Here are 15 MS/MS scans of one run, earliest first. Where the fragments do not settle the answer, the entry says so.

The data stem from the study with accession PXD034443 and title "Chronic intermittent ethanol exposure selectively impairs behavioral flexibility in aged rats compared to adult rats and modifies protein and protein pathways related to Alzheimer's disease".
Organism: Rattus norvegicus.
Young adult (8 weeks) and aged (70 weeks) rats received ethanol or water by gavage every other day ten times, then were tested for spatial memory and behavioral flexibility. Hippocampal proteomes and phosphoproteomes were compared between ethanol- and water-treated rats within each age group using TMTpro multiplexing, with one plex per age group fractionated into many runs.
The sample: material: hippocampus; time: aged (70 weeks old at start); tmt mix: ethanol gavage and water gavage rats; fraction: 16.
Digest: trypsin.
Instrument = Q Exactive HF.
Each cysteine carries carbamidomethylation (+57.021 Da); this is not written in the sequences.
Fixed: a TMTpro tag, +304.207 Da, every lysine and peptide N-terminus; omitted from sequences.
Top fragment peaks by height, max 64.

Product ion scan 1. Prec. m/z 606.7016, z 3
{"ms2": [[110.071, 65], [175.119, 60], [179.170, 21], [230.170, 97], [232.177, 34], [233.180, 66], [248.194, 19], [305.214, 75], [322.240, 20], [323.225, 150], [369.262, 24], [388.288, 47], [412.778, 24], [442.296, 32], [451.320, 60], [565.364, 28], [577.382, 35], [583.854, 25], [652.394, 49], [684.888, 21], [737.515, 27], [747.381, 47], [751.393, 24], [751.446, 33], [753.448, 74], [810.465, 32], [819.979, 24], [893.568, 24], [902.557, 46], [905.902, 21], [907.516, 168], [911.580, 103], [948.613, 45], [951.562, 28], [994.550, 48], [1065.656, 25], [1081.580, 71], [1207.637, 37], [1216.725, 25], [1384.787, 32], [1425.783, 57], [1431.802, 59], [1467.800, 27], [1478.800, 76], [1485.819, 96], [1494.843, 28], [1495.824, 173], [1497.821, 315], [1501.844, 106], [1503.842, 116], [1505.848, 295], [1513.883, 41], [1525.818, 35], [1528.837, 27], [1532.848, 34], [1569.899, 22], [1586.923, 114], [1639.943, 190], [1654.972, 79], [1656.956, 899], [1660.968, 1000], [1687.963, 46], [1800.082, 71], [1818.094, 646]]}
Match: KSSPGTSNK, probability 0.90
Peak identities: 305.214 -> cleaved tag, 369.262 -> b(1)^2, 412.778 -> b(2)^2, 451.320 -> y(1), 565.364 -> y(2), 583.854 -> b(6)^2, 652.394 -> y(3), 737.515 -> b(1), 753.448 -> y(4), 810.465 -> y(5), 893.568 -> b(3)-H2O, 907.516 -> y(6), 911.580 -> b(3), 994.550 -> y(7), 1065.656 -> b(5), 1081.580 -> y(8), 1818.094 -> precursor

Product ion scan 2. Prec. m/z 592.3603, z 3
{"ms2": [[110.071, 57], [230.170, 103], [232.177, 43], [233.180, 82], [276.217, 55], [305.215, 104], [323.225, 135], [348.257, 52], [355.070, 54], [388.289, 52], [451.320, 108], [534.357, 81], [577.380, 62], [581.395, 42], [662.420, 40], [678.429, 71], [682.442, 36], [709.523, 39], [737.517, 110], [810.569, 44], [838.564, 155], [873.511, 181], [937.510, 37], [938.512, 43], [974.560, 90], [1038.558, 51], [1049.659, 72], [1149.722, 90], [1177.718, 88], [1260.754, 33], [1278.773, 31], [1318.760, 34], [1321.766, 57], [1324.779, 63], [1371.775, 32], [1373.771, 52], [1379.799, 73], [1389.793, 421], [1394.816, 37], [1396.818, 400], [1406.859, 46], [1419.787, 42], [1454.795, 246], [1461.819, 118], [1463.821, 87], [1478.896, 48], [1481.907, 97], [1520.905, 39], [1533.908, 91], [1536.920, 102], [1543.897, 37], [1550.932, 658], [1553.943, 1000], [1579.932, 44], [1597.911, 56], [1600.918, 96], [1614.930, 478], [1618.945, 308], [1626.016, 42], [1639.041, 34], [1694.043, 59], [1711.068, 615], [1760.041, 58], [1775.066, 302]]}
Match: KTPNQM[Oxidation]K, probability 0.90
Peak identities: 305.215 -> cleaved tag, 451.320 -> y(1), 534.357 -> y(2)-CH4SO, 662.420 -> y(3)-CH4SO, 709.523 -> a(1), 737.517 -> b(1), 810.569 -> a(2), 838.564 -> b(2), 873.511 -> y(5)-CH4SO, 937.510 -> y(5), 938.512 -> y(5) M+1, 974.560 -> y(6)-CH4SO, 1038.558 -> y(6), 1049.659 -> b(4), 1149.722 -> a(5), 1177.718 -> b(5), 1260.754 -> b(6)-CH4SO, 1775.066 -> precursor

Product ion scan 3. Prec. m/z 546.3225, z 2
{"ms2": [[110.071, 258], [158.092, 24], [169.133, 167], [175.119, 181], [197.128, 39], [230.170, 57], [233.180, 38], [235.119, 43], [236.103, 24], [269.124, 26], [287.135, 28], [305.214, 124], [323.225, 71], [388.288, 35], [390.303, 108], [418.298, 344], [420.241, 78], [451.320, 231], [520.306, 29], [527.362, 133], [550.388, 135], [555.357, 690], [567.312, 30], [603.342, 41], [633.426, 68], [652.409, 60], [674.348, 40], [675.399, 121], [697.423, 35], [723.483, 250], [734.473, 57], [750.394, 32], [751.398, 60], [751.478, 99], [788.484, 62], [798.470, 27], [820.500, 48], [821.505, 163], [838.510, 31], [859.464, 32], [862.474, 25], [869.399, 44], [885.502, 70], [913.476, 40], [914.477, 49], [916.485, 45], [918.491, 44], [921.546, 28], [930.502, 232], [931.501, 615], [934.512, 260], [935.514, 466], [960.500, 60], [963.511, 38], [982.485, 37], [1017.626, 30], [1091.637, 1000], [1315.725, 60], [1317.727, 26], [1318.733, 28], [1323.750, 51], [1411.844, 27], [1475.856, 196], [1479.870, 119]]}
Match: IEAGIER, probability 0.85 or LAGIEER, probability 0.05
More than one sequence is compatible with the scan.
Peak identities, taking the likeliest candidate: 158.092 -> y(1)-NH3, 175.119 -> y(1), 287.135 -> y(2)-NH3, 305.214 -> cleaved tag, 390.303 -> a(1), 418.298 -> b(1), 674.348 -> y(6), 675.399 -> b(4), 788.484 -> b(5), 1091.637 -> precursor

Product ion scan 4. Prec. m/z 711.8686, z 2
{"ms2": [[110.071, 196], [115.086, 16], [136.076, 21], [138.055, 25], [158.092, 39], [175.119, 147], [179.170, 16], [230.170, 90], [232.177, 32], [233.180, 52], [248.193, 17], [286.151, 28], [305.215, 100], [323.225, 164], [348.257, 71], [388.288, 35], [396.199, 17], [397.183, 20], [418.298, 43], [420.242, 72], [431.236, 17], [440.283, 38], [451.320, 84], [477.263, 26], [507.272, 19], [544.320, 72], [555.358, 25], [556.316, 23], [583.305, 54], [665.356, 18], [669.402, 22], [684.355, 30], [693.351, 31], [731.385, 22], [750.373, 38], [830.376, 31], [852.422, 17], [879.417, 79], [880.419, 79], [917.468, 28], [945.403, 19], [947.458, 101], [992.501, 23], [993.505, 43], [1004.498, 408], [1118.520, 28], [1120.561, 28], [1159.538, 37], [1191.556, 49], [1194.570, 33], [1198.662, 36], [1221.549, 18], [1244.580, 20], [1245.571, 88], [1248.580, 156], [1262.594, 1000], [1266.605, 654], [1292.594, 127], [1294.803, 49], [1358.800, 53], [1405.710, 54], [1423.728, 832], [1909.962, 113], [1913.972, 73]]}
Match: DSWGEIQQR, probability 0.90
Peak identities: 158.092 -> y(1)-NH3, 175.119 -> y(1), 286.151 -> y(2)-NH3, 305.215 -> cleaved tag, 420.242 -> b(1), 431.236 -> y(3), 507.272 -> b(2), 544.320 -> y(4), 665.356 -> a(3), 693.351 -> b(3), 750.373 -> b(4), 879.417 -> b(5), 880.419 -> b(5) M+1, 992.501 -> b(6), 1120.561 -> b(7)

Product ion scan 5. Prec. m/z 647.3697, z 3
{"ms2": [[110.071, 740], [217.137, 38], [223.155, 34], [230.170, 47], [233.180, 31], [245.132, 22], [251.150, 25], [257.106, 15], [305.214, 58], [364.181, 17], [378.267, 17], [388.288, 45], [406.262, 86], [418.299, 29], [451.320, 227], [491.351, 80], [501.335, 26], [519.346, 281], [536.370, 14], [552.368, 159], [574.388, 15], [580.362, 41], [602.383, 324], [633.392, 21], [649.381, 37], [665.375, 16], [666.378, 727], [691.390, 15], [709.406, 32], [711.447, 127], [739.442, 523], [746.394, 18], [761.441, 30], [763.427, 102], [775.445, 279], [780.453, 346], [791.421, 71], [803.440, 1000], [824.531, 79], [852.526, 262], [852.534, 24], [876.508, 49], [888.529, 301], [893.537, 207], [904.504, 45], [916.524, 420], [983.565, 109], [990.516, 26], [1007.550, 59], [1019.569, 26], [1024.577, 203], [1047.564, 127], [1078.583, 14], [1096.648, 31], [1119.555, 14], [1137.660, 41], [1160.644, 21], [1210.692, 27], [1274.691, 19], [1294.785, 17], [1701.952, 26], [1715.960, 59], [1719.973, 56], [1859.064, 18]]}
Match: TIM[Oxidation]HLMINNTK, probability 0.99
Peak identities: 110.071 -> imm(H), 217.137 -> int. LM-CO, 223.155 -> int. HL-CO, 245.132 -> int. LM, 251.150 -> int. HL, 305.214 -> cleaved tag, 378.267 -> a(1), 406.262 -> b(1), 451.320 -> y(1), 491.351 -> a(2), 501.335 -> b(2)-H2O, 519.346 -> b(2), 552.368 -> y(2), 602.383 -> b(3)-CH4SO, 649.381 -> y(3)-NH3, 666.378 -> b(3), 739.442 -> b(4)-CH4SO, 763.427 -> y(4)-NH3, 775.445 -> a(4), 780.453 -> y(4), 803.440 -> b(4), 852.526 -> b(5)-CH4SO, 876.508 -> y(5)-NH3, 888.529 -> a(5), 893.537 -> y(5), 916.524 -> b(5), 983.565 -> b(6)-CH4SO, 1007.550 -> y(6)-NH3, 1019.569 -> a(6), 1024.577 -> y(6), 1047.564 -> b(6), 1096.648 -> b(7)-CH4SO, 1137.660 -> y(7), 1160.644 -> b(7), 1210.692 -> b(8)-CH4SO, 1274.691 -> b(8)

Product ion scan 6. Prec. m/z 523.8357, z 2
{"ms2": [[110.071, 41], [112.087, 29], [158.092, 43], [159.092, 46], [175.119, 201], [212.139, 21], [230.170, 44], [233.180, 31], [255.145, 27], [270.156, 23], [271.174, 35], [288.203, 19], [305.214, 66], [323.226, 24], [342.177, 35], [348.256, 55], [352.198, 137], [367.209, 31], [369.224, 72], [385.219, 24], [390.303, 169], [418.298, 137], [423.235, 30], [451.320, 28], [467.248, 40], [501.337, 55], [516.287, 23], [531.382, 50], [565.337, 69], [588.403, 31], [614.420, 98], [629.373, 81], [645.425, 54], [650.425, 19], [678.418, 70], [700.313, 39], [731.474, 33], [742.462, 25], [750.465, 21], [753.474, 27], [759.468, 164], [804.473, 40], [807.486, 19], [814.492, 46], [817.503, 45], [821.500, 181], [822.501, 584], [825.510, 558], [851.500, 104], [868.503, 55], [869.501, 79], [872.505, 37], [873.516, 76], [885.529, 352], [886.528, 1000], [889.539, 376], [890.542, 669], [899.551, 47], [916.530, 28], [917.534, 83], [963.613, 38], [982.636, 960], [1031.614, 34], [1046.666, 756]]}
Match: LLGGNIR, probability 0.90
Peak identities: 112.087 -> imm(R-NH3), 158.092 -> y(1)-NH3, 175.119 -> y(1), 271.174 -> y(2)-NH3, 288.203 -> y(2), 305.214 -> cleaved tag, 385.219 -> y(3)-NH3, 390.303 -> a(1), 418.298 -> b(1), 516.287 -> y(5), 531.382 -> b(2), 588.403 -> b(3), 629.373 -> y(6), 645.425 -> b(4), 731.474 -> a(5), 759.468 -> b(5), 1046.666 -> precursor

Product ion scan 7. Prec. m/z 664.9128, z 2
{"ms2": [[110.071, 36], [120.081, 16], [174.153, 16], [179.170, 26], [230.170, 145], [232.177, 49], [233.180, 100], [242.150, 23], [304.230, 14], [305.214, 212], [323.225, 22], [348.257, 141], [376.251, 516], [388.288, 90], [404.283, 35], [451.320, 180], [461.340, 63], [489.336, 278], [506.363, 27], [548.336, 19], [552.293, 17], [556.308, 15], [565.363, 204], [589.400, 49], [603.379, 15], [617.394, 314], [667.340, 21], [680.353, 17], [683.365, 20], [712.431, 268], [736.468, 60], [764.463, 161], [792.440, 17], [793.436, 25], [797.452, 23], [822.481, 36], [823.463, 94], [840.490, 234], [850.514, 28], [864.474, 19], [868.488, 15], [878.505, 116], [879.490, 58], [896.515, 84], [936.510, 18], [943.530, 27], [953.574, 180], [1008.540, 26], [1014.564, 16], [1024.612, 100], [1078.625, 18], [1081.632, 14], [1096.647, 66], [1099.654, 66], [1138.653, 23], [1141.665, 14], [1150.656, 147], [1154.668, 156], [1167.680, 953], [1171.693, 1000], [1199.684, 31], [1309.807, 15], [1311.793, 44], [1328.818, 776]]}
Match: AAVAFNK, probability 0.70
Peak identities: 120.081 -> imm(F), 242.150 -> int. AVA, 305.214 -> cleaved tag, 348.257 -> a(1), 376.251 -> b(1), 451.320 -> y(1), 548.336 -> y(2)-NH3, 565.363 -> y(2), 589.400 -> a(4), 617.394 -> b(4), 712.431 -> y(3), 736.468 -> a(5), 764.463 -> b(5), 850.514 -> a(6), 878.505 -> b(6), 953.574 -> y(6), 1328.818 -> precursor

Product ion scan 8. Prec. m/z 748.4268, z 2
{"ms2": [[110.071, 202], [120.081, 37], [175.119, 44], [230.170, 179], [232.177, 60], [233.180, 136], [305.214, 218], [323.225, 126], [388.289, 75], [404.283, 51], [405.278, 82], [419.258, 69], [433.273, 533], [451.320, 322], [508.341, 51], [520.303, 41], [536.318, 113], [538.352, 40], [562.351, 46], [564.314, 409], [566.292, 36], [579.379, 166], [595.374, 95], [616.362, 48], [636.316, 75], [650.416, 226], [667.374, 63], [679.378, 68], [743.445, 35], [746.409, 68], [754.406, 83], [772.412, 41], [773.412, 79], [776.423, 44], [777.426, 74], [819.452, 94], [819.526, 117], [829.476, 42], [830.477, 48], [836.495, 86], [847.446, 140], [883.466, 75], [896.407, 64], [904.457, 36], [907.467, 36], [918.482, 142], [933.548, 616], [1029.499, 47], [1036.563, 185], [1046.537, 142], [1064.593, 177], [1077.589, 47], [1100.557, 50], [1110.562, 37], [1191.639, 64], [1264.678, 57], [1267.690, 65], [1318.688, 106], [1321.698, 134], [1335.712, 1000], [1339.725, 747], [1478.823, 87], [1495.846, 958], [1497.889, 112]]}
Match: NTFSFGSK, probability 0.90
Peak identities: 120.081 -> imm(F), 305.214 -> cleaved tag, 419.258 -> b(1), 451.320 -> y(1), 520.303 -> b(2), 538.352 -> y(2), 595.374 -> y(3), 667.374 -> b(3), 754.406 -> b(4), 829.476 -> y(5), 883.466 -> b(5)-H2O, 1077.589 -> y(7), 1495.846 -> precursor

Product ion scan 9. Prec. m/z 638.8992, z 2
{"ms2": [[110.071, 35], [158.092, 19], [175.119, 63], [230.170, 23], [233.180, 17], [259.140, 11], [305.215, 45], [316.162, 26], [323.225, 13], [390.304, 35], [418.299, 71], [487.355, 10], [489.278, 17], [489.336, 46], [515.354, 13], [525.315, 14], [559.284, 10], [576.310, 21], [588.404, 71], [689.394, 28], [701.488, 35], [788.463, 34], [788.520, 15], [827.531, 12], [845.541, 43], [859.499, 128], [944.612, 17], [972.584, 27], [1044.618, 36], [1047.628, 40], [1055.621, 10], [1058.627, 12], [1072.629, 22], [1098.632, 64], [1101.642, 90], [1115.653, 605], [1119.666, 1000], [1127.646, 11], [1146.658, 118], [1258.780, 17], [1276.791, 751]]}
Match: IAVISGVGTR, probability 0.99
Peak identities: 158.092 -> y(1)-NH3, 175.119 -> y(1), 259.140 -> y(2)-NH3, 305.215 -> cleaved tag, 316.162 -> y(3)-NH3, 390.304 -> a(1), 418.299 -> b(1), 489.278 -> y(5), 489.336 -> b(2), 559.284 -> y(6)-NH3, 576.310 -> y(6), 588.404 -> b(3), 689.394 -> y(7), 701.488 -> b(4), 788.463 -> y(8), 788.520 -> b(5), 827.531 -> b(6)-H2O, 845.541 -> b(6), 859.499 -> y(9), 944.612 -> b(7), 1276.791 -> precursor

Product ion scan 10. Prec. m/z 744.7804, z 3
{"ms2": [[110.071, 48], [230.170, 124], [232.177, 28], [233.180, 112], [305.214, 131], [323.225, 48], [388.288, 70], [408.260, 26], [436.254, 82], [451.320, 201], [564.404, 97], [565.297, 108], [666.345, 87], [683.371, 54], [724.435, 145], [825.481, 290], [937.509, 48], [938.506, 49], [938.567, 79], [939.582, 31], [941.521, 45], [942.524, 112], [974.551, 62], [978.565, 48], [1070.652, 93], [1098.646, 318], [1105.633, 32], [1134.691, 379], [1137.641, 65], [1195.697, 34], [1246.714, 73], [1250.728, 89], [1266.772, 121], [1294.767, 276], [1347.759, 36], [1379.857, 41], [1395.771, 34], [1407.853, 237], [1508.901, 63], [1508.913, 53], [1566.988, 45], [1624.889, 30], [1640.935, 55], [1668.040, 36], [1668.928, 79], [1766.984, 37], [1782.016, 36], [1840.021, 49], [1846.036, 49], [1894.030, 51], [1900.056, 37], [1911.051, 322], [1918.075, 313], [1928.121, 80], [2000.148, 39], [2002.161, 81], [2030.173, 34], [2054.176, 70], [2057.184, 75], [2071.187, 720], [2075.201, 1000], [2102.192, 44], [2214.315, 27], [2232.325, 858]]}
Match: METKPVITCLK, probability 0.99
Peak identities: 305.214 -> cleaved tag, 408.260 -> a(1), 436.254 -> b(1), 451.320 -> y(1), 564.404 -> y(2), 565.297 -> b(2), 666.345 -> b(3), 724.435 -> y(3), 825.481 -> y(4), 938.567 -> y(5), 1070.652 -> a(4), 1098.646 -> b(4), 1134.691 -> y(7), 1195.697 -> b(5), 1266.772 -> a(6), 1294.767 -> b(6), 1379.857 -> a(7), 1407.853 -> b(7), 1508.901 -> b(8), 1566.988 -> y(8), 1640.935 -> a(9), 1668.040 -> y(9), 1668.928 -> b(9), 1782.016 -> b(10), 2232.325 -> precursor

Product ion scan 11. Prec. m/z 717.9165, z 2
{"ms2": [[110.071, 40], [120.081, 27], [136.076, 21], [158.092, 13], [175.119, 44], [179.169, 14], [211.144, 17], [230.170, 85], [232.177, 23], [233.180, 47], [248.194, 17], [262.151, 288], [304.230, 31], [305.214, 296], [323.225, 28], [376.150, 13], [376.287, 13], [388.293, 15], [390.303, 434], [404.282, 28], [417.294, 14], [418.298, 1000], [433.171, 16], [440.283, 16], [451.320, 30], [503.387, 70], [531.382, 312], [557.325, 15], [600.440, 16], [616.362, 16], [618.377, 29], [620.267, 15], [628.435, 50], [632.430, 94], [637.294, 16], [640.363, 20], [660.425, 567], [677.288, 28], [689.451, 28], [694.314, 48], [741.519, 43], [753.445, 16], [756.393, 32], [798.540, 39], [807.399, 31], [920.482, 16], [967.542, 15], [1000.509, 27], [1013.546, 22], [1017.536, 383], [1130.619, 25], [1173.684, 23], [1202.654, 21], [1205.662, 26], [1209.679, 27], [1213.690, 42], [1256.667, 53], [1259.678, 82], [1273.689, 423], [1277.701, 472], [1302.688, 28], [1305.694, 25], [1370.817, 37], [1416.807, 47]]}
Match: LPLLGPYDSR, probability 0.99
Peak identities: 136.076 -> imm(Y), 158.092 -> y(1)-NH3, 175.119 -> y(1), 211.144 -> int. PL, 262.151 -> y(2), 305.214 -> cleaved tag, 376.150 -> int. PYD, 390.303 -> a(1), 418.298 -> b(1), 433.171 -> int. GPYD, 600.440 -> a(3), 620.267 -> y(5)-NH3, 628.435 -> b(3), 637.294 -> y(5), 677.288 -> y(6)-NH3, 694.314 -> y(6), 741.519 -> b(4), 798.540 -> b(5), 807.399 -> y(7), 920.482 -> y(8), 1000.509 -> y(9)-NH3, 1017.536 -> y(9), 1173.684 -> b(8)

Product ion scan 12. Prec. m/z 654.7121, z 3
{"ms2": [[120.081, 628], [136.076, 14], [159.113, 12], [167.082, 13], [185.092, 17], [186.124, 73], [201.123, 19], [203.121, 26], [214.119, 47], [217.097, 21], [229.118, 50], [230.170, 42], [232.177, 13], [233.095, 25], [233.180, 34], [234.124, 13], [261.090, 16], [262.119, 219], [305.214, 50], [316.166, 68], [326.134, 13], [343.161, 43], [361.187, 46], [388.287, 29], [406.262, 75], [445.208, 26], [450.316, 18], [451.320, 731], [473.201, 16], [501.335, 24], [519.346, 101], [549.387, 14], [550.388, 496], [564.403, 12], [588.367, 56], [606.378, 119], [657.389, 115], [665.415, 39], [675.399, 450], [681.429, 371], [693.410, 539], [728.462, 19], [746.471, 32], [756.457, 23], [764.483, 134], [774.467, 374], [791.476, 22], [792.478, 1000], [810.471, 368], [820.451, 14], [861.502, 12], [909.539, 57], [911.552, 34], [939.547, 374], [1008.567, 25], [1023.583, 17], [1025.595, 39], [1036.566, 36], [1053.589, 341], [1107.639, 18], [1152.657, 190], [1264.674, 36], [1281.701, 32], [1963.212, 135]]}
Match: TLSSVFNVEMVK, probability 0.99
Peak identities: 120.081 -> imm(F), 186.124 -> int. NV-CO, 201.123 -> int. LS, 214.119 -> int. NV, 229.118 -> int. VE, 233.095 -> int. EM-CO, 234.124 -> int. FN-CO, 261.090 -> int. EM, 262.119 -> int. FN, 305.214 -> cleaved tag, 343.161 -> int. NVE, 361.187 -> int. VFN, 406.262 -> b(1), 451.320 -> y(1), 501.335 -> b(2)-H2O, 519.346 -> b(2), 550.388 -> y(2), 588.367 -> b(3)-H2O, 606.378 -> b(3), 665.415 -> a(4), 675.399 -> b(4)-H2O, 681.429 -> y(3), 693.410 -> b(4), 764.483 -> a(5), 774.467 -> b(5)-H2O, 792.478 -> b(5), 810.471 -> y(4), 909.539 -> y(5), 911.552 -> a(6), 939.547 -> b(6), 1023.583 -> y(6), 1025.595 -> a(7), 1036.566 -> b(7)-NH3, 1053.589 -> b(7), 1152.657 -> b(8), 1264.674 -> b(9)-NH3, 1281.701 -> b(9)

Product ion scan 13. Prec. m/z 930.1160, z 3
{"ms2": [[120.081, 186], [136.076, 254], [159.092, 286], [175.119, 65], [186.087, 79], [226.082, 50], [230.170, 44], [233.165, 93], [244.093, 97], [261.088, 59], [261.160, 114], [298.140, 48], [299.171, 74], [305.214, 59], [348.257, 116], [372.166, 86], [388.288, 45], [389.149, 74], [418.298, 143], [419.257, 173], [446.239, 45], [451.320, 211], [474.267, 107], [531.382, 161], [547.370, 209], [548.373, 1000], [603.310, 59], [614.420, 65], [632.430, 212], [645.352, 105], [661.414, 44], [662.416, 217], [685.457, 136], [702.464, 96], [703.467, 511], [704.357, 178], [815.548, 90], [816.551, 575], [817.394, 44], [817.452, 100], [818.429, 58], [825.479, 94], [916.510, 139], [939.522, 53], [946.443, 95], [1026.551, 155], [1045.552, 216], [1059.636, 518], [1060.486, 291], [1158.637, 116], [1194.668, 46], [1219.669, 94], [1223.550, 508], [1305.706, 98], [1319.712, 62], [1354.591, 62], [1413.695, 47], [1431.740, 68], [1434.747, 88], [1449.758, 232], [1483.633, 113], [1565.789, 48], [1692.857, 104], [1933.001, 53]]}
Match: NPEGDENYMEFLEVLTEGLER, probability 0.99
Peak identities: 120.081 -> imm(F), 136.076 -> imm(Y), 175.119 -> y(1), 305.214 -> cleaved tag, 419.257 -> b(1), 474.267 -> y(4), 603.310 -> y(5), 645.352 -> b(3), 704.357 -> y(6), 817.394 -> b(5), 916.510 -> y(8), 946.443 -> b(6), 1045.552 -> y(9), 1060.486 -> b(7), 1158.637 -> y(10), 1223.550 -> b(8), 1305.706 -> y(11), 1354.591 -> b(9), 1434.747 -> y(12), 1483.633 -> b(10), 1565.789 -> y(13)
Likely also present: LLTALNECTEWGQIFILDCLSNYNPK (4+), giving 451.320 -> y(1), 531.382 -> b(2), 548.373 -> y(2), 632.430 -> b(3), 662.416 -> y(3), 703.467 -> b(4), 816.551 -> b(5), 825.479 -> y(4), 939.522 -> y(5), 1026.551 -> y(6), 1059.636 -> b(7), 1219.669 -> b(8), 1449.758 -> b(10), 1692.857 -> b(12)

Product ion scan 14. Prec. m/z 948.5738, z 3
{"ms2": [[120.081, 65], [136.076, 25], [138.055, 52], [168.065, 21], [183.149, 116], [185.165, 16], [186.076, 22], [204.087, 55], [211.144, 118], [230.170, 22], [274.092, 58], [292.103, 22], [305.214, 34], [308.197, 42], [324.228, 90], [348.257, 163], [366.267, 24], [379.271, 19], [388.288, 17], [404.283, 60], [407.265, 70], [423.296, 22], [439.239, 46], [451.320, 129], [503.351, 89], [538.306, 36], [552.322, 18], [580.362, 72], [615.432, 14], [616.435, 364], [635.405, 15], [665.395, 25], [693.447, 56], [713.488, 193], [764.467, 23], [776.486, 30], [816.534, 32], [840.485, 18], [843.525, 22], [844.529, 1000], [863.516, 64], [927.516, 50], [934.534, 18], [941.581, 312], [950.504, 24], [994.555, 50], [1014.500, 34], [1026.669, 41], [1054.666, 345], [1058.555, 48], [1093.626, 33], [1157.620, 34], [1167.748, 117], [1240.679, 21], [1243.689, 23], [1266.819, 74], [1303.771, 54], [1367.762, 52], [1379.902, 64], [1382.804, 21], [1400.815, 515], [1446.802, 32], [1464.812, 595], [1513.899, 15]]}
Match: VVLPMPILVLPPIVMSM[Oxidation]LEK, probability 0.99
Peak identities: 183.149 -> int. LP-CO, 211.144 -> int. LP, 305.214 -> cleaved tag, 308.197 -> int. LPP, 324.228 -> int. PIL, 404.283 -> b(1), 407.265 -> int. VLPP, 423.296 -> int. PILV, 439.239 -> int. LPMP, 451.320 -> y(1), 503.351 -> b(2), 538.306 -> int. PPIVM, 552.322 -> int. PMPIL, 580.362 -> y(2), 616.435 -> b(3), 693.447 -> y(3), 713.488 -> b(4), 776.486 -> y(4)-CH4SO, 816.534 -> a(5), 840.485 -> y(4), 844.529 -> b(5), 863.516 -> y(5)-CH4SO, 927.516 -> y(5), 941.581 -> b(6), 994.555 -> y(6)-CH4SO, 1026.669 -> a(7), 1054.666 -> b(7), 1058.555 -> y(6), 1093.626 -> y(7)-CH4SO, 1157.620 -> y(7), 1167.748 -> b(8), 1266.819 -> b(9), 1367.762 -> y(9), 1379.902 -> b(10), 1400.815 -> y(10)-CH4SO, 1446.802 -> y(10)-H2O, 1464.812 -> y(10), 1513.899 -> y(11)-CH4SO

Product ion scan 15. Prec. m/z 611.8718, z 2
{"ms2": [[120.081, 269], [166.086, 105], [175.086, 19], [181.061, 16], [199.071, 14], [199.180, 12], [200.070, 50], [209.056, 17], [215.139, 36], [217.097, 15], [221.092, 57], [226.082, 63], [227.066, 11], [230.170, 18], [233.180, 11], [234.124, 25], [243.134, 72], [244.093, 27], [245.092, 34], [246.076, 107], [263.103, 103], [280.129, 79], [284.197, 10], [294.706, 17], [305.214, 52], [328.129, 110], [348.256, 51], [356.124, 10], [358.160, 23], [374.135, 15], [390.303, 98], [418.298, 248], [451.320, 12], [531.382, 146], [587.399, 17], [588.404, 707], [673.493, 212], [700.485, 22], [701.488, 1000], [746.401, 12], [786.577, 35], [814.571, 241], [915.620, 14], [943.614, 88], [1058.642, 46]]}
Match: ILGLLENF, probability 0.99
Peak identities: 120.081 -> imm(F), 166.086 -> y(1), 215.139 -> int. LE-CO, 226.082 -> int. EN-H2O, 243.134 -> int. LE, 244.093 -> int. EN, 263.103 -> y(2)-NH3, 280.129 -> y(2), 284.197 -> int. LGL, 305.214 -> cleaved tag, 390.303 -> a(1), 418.298 -> b(1), 531.382 -> b(2), 588.404 -> b(3), 673.493 -> a(4), 701.488 -> b(4), 786.577 -> a(5), 814.571 -> b(5), 915.620 -> a(6), 943.614 -> b(6)